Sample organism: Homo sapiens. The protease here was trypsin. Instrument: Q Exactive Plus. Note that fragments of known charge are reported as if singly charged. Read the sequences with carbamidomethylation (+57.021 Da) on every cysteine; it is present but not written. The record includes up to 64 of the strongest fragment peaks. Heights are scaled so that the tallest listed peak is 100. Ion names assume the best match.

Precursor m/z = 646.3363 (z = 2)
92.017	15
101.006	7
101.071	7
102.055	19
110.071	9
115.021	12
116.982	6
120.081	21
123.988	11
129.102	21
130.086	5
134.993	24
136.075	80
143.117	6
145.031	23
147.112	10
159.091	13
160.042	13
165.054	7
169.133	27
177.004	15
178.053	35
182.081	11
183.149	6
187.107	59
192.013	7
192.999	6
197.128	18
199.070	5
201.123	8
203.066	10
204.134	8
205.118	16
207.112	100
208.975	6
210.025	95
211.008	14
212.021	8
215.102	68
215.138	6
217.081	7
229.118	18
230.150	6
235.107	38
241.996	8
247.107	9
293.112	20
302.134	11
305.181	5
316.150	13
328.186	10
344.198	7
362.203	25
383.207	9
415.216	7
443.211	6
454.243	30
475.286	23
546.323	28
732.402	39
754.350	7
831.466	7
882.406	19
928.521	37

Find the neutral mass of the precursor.
1290.658 Da, from (m/z − 1.00728) × 2.

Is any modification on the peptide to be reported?
No modifications to list.

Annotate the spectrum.
102.055 Imm-E
129.102 y(1)-H2O
130.086 y(1)-NH3
136.075 Imm-Y
147.112 y(1)
159.091 Imm-W
187.107 y(2)-NH3
204.134 y(2)
207.112 a(2)
235.107 b(2)
305.181 y(3)
362.203 y(4)
383.207 internal PVW
454.243 internal PVWA
475.286 y(5)
546.323 y(6)
732.402 y(7)
831.466 y(8)
928.521 y(9)

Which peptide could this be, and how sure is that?
AYEPVWAIGTGK (0.99)

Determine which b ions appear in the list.
b2.

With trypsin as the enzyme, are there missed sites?
Zero.